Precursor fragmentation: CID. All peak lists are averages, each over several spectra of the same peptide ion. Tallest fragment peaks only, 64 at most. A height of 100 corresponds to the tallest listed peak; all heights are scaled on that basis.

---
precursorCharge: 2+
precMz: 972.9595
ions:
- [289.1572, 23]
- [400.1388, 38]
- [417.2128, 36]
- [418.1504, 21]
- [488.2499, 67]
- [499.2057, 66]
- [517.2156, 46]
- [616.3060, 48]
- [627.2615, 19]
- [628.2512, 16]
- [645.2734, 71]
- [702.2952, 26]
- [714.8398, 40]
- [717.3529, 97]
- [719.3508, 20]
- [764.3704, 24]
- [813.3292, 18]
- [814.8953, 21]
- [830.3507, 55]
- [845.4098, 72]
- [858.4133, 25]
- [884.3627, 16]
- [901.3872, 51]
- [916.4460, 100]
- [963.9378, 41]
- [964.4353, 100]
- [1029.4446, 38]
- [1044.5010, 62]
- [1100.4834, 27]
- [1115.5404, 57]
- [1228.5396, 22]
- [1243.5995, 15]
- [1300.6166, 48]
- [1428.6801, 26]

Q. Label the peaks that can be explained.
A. y2 289.1572, b4-H2O 400.1388, y3 417.2128, b4 418.1504, y4 488.2499, b5-H2O 499.2057, b5 517.2156, y5 616.3060, b6-H2O 627.2615, b6-NH3 628.2512, b6 645.2734, b7 702.2952, y13 2+ 714.8398, y6 717.3529, y14 2+ 764.3704, b8-NH3 813.3292, y15 2+ 814.8953, b8 830.3507, y7 845.4098, y16 2+ 858.4133, b9-NH3 884.3627, b9 901.3872, y8 916.4460, p-H2O 2+ 963.9378, p-NH3 2+ 964.4353, b10 1029.4446, y9 1044.5010, b11 1100.4834, y10 1115.5404, b12 1228.5396, y11 1243.5995, y12 1300.6166, y13 1428.6801

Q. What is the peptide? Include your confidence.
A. NDSTVQGQAQAQTQAQNR
ID confidence: 98%
Lower-ranked matches: none close

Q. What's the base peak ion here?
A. Ion: p-NH3 2+. m/z: 964.4353. Corresponds to the whole peptide after loss of ammonia.

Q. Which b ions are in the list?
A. b4, b5, b6, b7, b8, b9, b10, b11 and b12.

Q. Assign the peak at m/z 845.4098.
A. The peak at m/z 845.4098 is the ion y7, which here means the last 7 residues (QTQAQNR), charge 1+.